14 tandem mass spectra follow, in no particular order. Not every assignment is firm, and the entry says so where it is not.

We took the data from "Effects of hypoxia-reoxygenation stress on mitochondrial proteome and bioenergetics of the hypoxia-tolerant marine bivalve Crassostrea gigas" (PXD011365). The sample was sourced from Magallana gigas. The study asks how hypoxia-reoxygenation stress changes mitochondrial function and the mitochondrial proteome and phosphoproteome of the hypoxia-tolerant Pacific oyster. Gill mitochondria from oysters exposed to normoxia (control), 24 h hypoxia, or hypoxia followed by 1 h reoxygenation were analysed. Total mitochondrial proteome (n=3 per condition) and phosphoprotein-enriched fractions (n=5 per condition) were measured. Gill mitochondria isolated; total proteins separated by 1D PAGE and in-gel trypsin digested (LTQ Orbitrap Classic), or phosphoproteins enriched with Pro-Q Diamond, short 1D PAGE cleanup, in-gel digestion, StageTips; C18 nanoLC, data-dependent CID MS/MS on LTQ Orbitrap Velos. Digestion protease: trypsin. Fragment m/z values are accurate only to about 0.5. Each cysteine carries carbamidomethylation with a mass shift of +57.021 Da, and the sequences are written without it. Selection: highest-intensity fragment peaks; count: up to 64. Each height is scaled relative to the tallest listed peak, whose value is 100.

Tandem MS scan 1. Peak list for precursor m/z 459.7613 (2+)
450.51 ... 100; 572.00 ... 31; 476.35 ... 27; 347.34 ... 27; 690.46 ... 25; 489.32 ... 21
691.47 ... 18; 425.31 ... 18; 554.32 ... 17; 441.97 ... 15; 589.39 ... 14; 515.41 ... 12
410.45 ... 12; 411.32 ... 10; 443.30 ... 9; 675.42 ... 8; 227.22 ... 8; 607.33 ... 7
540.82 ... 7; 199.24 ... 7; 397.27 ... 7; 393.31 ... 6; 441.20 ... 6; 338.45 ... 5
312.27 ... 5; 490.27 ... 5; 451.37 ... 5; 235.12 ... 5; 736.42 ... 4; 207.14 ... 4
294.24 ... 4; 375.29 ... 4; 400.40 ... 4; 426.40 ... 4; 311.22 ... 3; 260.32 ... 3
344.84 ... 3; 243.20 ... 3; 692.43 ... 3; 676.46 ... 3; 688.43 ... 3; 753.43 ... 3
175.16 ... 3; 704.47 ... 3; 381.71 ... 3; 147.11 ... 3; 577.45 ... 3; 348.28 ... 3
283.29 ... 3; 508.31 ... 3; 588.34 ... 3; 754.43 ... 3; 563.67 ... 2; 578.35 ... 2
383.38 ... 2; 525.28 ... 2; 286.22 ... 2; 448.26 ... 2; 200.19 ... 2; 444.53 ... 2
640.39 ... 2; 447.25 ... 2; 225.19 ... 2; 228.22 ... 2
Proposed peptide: ETVLESIK (high, 95%)
Calculated monoisotopic mass: 917.5070 Da | Bond coverage: 6 of 7 | Stretches of unproven order: E1-T2
Matched peaks:
y1 +K 147.11
y2 +I 260.32
y3 +S 347.34
y4 +E 476.35
y5 +L 589.39
y6 +V 688.43
b4 443.30
y2-NH3 243.20
b3-H2O 312.27
b4-H2O 425.31
b5-H2O 554.32
precursor-H2O++ 450.51
b4-H2O M+1 426.40

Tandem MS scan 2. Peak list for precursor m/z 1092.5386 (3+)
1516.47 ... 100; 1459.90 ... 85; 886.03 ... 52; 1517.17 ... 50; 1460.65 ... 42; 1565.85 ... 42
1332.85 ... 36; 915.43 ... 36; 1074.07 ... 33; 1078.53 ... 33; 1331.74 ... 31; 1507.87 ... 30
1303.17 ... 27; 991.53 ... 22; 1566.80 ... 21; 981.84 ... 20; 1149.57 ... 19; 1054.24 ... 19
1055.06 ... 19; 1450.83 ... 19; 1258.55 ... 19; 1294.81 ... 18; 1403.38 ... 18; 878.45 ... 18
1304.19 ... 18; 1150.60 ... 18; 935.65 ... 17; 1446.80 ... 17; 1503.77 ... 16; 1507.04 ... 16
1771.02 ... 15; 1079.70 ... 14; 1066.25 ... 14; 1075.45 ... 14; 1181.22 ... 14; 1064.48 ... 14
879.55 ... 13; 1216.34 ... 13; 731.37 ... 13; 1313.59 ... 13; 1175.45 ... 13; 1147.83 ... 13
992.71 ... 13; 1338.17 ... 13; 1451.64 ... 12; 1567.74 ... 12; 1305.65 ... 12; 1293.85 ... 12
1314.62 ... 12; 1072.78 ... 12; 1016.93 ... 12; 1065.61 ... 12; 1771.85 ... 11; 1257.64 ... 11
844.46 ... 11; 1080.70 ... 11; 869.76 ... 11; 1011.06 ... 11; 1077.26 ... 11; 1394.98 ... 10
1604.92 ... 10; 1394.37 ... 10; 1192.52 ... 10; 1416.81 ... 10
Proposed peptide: no confident match

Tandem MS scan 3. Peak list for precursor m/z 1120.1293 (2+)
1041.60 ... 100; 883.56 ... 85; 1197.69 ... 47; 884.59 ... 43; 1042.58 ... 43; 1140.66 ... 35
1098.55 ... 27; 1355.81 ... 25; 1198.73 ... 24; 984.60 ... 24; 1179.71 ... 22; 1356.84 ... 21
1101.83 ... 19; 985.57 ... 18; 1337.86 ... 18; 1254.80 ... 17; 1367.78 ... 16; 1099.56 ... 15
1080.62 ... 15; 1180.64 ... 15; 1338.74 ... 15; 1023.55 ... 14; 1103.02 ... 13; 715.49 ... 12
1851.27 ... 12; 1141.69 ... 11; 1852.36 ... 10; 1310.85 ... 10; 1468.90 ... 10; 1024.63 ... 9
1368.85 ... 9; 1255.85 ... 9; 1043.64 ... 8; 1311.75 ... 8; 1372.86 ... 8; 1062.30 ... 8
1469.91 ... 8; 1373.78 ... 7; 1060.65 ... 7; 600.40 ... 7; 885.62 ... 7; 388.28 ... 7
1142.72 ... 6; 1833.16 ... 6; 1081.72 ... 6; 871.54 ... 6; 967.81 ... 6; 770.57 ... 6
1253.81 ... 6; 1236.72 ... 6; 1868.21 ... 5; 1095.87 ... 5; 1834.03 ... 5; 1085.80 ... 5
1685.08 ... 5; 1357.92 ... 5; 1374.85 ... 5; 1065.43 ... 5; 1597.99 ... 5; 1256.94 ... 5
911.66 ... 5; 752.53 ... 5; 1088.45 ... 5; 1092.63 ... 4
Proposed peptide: ASVTDVAIDLIGLSLGPTLAAGGK (high, 85%)
Calculated monoisotopic mass: 2238.2471 Da | Bond coverage: 6 of 23 | Stretches of unproven order: A1-D5, V6-D9, G12-S14, G16-K24
Matched peaks:
y10 884.59
y13 +GLS 1141.69
y14 +I 1254.80
y15 +L 1367.78
y19++ 883.56
b10 985.57
b11 +I 1098.55
b14 +GLS 1355.81
b15 +L 1468.90
y7-NH3 600.40
y14-H2O 1236.72
b11-H2O 1080.62
b14-H2O 1337.86
y10 M+1 885.62
b11-H2O M+1 1081.72
b11 M+1 1099.56
y13 M+1 1142.72
y14 M+1 1255.85
b14-H2O M+1 1338.74
b14 M+1 1356.84
y15 M+1 1368.85
b15 M+1 1469.91

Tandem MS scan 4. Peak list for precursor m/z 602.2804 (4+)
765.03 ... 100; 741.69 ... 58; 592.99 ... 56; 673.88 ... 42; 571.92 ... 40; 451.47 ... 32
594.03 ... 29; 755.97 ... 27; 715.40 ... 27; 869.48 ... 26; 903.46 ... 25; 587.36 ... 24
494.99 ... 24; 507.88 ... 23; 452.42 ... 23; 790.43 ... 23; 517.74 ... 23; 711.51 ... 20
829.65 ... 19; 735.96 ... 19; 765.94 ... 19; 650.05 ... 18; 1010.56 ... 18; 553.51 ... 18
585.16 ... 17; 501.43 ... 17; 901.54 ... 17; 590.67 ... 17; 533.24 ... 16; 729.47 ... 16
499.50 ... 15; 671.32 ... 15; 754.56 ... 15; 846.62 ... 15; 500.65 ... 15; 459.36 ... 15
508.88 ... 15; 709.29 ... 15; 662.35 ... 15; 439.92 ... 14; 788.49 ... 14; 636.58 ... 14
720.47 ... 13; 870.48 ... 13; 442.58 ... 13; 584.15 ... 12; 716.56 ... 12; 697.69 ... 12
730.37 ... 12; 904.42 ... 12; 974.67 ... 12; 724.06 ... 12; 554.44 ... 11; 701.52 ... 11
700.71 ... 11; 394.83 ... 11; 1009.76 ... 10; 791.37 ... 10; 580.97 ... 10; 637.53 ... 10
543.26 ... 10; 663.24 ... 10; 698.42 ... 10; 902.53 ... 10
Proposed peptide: unassigned

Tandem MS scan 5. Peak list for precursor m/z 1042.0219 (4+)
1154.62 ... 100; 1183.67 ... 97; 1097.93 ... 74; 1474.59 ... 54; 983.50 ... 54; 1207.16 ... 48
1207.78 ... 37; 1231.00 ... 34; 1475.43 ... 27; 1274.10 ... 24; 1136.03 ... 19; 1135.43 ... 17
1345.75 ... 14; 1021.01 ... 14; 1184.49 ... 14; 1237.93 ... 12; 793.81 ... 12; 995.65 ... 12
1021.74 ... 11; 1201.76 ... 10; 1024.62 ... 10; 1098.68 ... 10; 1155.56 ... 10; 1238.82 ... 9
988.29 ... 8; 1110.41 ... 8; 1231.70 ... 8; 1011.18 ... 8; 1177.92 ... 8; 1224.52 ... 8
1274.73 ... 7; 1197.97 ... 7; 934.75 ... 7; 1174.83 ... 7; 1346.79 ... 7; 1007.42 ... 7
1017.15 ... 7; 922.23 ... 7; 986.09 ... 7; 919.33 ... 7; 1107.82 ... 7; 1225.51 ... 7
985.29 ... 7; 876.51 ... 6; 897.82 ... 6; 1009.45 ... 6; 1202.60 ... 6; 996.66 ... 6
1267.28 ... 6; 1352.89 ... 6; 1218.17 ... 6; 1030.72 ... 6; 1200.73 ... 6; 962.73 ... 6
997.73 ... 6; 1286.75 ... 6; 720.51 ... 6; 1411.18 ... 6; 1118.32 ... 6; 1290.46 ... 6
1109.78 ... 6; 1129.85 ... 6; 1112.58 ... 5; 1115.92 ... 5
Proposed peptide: no confident match

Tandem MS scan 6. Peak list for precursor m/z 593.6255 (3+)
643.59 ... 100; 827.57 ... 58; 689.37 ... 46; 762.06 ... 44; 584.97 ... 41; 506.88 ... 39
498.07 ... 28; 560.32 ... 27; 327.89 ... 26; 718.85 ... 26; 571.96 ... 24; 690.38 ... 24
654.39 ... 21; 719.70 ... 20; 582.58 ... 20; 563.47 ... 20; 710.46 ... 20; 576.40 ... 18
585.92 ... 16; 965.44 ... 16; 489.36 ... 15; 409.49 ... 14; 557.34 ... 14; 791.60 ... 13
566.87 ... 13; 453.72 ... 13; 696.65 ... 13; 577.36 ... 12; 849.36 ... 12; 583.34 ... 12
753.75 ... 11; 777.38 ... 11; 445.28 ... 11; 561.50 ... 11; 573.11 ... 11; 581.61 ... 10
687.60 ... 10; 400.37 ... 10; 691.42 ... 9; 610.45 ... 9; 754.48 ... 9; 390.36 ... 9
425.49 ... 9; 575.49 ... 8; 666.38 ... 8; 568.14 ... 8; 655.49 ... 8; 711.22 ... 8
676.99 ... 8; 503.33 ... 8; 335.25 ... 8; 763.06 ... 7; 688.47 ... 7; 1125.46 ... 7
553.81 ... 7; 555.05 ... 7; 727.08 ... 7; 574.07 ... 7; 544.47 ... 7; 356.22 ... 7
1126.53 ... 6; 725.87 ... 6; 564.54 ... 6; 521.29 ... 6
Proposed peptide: no reliable match

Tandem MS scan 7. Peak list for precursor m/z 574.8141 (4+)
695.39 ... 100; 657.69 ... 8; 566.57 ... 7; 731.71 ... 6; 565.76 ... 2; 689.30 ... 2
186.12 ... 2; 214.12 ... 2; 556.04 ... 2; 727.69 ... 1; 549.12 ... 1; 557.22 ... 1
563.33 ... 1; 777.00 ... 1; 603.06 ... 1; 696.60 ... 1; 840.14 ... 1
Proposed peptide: unassigned

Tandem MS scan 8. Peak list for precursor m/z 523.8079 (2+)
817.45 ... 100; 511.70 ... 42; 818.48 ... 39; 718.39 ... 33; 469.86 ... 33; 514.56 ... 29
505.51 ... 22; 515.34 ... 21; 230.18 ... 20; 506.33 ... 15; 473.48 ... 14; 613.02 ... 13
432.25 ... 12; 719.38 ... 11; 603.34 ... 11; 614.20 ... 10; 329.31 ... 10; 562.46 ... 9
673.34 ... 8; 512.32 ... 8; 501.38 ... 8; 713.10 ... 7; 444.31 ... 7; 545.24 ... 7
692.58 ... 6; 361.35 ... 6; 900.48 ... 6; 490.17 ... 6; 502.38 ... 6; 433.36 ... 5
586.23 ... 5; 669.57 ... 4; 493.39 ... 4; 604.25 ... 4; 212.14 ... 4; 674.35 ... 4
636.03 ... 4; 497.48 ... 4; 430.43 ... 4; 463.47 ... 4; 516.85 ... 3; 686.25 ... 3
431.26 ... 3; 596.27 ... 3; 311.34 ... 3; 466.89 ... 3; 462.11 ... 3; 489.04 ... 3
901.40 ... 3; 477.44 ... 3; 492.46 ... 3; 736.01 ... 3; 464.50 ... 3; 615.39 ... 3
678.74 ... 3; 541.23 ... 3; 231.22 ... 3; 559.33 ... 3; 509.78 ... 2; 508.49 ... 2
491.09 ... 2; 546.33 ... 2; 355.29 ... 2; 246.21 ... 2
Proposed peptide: TKVDLETLK (very high, 99%)
Calculated monoisotopic mass: 1045.6019 Da | Bond coverage: 6 of 8 | Stretches of unproven order: L5-E6, T7-L8
Matched peaks:
y3 +TLK 361.35
y5 +LE 603.34
y6 +D 718.39
y7 +V 817.45
y8++ +K 473.48
b2 +TK 230.18
b3 +V 329.31
b4 +D 444.31
b8 900.48
b2-H2O 212.14
y5 M+1 604.25
y6 M+1 719.38
y7 M+1 818.48
b8 M+1 901.40

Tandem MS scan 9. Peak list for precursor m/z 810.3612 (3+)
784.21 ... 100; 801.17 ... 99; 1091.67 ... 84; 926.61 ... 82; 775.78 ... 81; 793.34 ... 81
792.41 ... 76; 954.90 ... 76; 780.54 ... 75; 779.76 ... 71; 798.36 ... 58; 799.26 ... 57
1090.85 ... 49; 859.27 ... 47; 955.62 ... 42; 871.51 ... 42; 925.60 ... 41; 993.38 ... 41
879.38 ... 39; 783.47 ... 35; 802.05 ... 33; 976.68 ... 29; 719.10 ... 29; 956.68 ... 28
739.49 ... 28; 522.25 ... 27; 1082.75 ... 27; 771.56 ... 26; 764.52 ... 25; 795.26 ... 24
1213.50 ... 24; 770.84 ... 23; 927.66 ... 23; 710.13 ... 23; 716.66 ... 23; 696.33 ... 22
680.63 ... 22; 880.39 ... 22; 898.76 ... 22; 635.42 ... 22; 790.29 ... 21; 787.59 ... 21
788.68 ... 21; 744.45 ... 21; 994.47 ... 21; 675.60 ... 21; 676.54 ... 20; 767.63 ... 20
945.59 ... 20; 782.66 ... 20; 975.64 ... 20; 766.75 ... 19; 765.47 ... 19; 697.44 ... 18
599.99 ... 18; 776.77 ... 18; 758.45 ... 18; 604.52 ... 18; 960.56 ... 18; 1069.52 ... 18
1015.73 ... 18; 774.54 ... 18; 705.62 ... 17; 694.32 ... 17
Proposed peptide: TM(ox)TEAAHIPTFGYNDEIDMTR (very high, 99%)
Calculated monoisotopic mass: 2428.0675 Da | Bond coverage: 10 of 20 | Stretches of unproven order: T1-M2, T3-H7, P9-T10, G12-Y13, D18-R21
Matched peaks:
y4 522.25
y5 +I 635.42
y6 +E 764.52
y7 +D 879.38
y8 +N 993.38
y10 +GY 1213.50
y13++ +PTF 779.76
y19++ 1090.85
b7 758.45
b8 +I 871.51
b10 +PT 1069.52
b13++ +FGY 719.10
b14++ +N 775.78
b17++ +DEI 954.90
b11-H2O++ 599.99
b17-H2O++ 945.59
y7 M+1 880.39
y8 M+1 994.47

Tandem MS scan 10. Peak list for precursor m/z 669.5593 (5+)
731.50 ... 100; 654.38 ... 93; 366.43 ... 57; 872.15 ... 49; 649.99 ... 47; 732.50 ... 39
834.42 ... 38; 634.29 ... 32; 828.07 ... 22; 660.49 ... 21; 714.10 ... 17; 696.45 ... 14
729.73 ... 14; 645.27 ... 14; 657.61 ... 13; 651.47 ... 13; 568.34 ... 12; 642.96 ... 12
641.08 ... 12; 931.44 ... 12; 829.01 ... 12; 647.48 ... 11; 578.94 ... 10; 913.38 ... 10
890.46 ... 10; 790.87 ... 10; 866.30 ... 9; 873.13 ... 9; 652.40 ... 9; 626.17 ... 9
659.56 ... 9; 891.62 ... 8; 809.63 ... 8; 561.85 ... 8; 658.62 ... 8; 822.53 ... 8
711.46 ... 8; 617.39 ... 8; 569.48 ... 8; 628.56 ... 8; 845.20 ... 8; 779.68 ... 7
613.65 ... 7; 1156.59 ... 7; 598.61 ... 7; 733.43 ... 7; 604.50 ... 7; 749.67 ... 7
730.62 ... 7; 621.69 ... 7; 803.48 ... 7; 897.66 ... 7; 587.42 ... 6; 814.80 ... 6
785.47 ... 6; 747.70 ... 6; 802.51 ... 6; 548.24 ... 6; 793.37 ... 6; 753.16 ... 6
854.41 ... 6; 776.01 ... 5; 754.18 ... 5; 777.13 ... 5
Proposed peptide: AATPPPPPTTPQPPAPVAASAQPVSGGGIPATPFAK (high, 90%)
Calculated monoisotopic mass: 3342.7612 Da | Bond coverage: 8 of 35 | Stretches of unproven order: A1-T10, P11-Q12, P13-A18, A19-S20, P23-I29, A31-K36
Matched peaks:
y6 634.29
y7 +P 731.50
y7++ 366.43
y14++ 649.99
y15++ +Q 714.10
y16++ +A 749.67
b10 931.44
b12 +PQ 1156.59
b18++ 845.20
y6-NH3 617.39
a9 802.51
b8-H2O or b15++ 711.46
y20++ or b10-H2O 913.38
y7 M+1 732.50

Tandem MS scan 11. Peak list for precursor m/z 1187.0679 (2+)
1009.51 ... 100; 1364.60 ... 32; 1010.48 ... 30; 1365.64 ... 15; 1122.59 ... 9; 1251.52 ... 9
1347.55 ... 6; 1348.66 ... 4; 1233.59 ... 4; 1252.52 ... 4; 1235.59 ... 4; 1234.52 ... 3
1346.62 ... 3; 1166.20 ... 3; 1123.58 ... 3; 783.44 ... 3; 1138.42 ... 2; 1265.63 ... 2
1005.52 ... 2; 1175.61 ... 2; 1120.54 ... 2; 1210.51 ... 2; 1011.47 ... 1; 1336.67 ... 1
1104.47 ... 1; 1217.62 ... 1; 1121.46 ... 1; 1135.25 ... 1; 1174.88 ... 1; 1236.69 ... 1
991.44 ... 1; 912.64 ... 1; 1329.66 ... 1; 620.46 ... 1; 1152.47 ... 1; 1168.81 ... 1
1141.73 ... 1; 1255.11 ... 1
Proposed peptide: VFIMDNCEELIPEYLNFAR (high, 90%)
Calculated monoisotopic mass: 2372.1181 Da | Bond coverage: 4 of 18 | Stretches of unproven order: V1-E9, P12-E13, Y14-R19
Matched peaks:
y6 783.44
y8 +PE 1009.51
y9 +I 1122.59
y10 +L 1235.59
b9 1138.42
b10 +L 1251.52
b10-H2O 1233.59
b11-NH3 1347.55
b11 or y11 1364.60
y8 M+1 1010.48
y9 M+1 1123.58
y10 M+1 1236.69
b10 M+1 1252.52
b11-NH3 M+1 1348.66

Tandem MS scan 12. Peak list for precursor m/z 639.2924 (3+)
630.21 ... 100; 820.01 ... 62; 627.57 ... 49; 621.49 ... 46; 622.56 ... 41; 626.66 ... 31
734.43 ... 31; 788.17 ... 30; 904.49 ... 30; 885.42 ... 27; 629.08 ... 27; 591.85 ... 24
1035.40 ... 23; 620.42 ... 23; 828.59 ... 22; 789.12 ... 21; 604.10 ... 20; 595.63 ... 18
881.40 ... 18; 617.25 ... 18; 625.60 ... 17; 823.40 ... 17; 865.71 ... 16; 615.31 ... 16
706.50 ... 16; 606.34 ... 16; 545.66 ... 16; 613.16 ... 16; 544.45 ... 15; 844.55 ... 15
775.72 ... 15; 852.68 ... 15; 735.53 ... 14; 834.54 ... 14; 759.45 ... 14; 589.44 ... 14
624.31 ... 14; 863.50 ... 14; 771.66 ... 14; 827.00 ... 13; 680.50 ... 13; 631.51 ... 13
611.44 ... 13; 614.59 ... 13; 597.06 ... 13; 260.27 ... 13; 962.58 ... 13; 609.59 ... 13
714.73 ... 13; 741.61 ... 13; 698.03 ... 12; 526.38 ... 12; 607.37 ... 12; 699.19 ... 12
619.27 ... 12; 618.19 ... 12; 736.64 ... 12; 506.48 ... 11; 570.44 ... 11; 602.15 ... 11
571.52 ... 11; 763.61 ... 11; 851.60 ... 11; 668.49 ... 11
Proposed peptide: IPGAYGDTEMFTEEDIK (high, 90%)
Calculated monoisotopic mass: 1914.8557 Da | Bond coverage: 7 of 16 | Stretches of unproven order: I1-D7, T8-E9, T12-E14
Matched peaks:
y2 +IK 260.27
y6 734.43
y7 +F 881.40
y10++ +TEM 621.49
b9 904.49
b10 +M 1035.40
b11++ +F 591.85
b14++ +TEE 771.66
b16++ +DI 885.42
y5-H2O 615.31
b15-H2O++ 820.01
y6 M+1 735.53

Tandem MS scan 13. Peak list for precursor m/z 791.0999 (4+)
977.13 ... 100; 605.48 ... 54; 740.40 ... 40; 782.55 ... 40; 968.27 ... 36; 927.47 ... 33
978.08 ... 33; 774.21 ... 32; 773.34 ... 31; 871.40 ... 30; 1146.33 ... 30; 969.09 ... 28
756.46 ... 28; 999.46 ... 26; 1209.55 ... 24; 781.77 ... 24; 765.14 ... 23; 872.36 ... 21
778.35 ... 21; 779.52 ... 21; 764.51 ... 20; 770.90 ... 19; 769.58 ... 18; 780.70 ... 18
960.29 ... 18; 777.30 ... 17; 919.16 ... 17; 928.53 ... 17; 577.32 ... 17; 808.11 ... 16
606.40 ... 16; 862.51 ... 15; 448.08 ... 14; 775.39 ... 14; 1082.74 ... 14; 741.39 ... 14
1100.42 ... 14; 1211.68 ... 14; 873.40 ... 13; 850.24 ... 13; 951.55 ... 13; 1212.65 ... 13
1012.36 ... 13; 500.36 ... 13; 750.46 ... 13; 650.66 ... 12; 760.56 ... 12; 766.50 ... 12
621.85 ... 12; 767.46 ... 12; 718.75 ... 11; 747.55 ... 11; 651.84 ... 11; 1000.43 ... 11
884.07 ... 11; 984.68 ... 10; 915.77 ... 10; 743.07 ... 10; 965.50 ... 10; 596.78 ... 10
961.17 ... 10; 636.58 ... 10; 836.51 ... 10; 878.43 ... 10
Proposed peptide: YSQKDDLDYNGYNYNVPLQMYDNNSK (very high, 99%)
Calculated monoisotopic mass: 3160.3720 Da | Bond coverage: 8 of 25 | Stretches of unproven order: Y1-D8, Y9-N10, G11-N15, P17-L18, D22-K26
Matched peaks:
y5 577.32
y6 +Y 740.40
y7 +M 871.40
y8 +Q 999.46
y8++ 500.36
y10 +PL 1209.55
y10++ 605.48
b8 965.50
b10++ +YN 621.85
b15++ 927.47
b16++ +V 977.13
b19++ +PLQ 1146.33
b20++ +M 1211.68
b7 or y14++ 850.24
y6 M+1 741.39
y7 M+1 872.36
y8 M+1 1000.43

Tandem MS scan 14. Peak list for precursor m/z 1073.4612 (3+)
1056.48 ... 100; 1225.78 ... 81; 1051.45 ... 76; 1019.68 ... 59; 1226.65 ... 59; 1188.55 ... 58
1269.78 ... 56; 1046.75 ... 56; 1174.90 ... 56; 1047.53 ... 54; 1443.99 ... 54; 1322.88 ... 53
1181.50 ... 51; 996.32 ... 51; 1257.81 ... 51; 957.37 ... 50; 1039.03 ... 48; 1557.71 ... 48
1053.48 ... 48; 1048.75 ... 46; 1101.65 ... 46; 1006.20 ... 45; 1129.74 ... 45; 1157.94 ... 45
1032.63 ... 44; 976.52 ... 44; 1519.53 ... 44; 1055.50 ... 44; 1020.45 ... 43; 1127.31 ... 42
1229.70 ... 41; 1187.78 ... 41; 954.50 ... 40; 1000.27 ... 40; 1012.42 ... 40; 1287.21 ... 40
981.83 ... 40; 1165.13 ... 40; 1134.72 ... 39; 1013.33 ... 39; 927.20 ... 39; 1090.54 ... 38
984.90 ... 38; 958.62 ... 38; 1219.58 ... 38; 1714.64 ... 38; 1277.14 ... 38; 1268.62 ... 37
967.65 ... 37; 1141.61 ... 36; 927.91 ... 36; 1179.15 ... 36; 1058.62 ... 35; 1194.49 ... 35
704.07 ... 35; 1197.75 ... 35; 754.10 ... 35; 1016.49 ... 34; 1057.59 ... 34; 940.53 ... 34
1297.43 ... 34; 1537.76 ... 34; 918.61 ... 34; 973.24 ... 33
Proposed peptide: no confident match